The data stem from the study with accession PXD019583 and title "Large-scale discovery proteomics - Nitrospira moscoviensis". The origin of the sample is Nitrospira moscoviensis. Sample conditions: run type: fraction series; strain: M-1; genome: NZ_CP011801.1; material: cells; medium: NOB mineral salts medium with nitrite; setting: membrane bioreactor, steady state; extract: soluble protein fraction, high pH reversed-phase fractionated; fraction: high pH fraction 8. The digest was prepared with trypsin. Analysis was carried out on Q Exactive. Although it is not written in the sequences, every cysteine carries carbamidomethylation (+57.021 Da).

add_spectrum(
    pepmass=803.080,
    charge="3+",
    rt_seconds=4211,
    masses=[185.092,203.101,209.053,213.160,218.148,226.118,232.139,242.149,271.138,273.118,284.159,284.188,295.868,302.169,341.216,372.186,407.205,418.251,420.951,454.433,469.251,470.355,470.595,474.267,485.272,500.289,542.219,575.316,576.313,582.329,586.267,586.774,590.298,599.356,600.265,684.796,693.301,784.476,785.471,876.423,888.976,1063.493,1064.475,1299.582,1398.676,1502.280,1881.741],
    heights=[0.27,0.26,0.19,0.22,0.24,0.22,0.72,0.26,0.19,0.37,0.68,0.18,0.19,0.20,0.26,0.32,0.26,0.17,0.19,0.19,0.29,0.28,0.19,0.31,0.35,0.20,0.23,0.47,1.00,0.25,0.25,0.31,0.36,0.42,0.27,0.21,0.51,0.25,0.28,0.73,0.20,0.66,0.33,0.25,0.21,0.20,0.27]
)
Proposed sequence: TTVLQLPQGAVHVSAVEMQADGR
Probability correct: 0.90
Competing matches: n/a
Monoisotopic mass: 2406.2325 Da | Explained intensity: 25% | Backbone bonds with an ion: 5 of 22 | Protein: Alpha,alpha-trehalose-phosphate synthase (UDP-forming) (NITMOv2_2494, A0A0K2GE99) | Location: 114-136 | Measured neutral mass: 2406.218 Da | Order not fixed by the main ion series: L4-L6, P7-A10, V11-D21, G22-R23
Peak annotations:
- 232.14: y2 +GR
- 1398.68: y13
- 876.42: y17^2
- 203.10: b2 +TT
- 302.17: b3 +V
- 185.09: b2-H2O
- 284.16: b3-H2O
- 341.22: internal VLQ
- 590.30: internal PQGAVH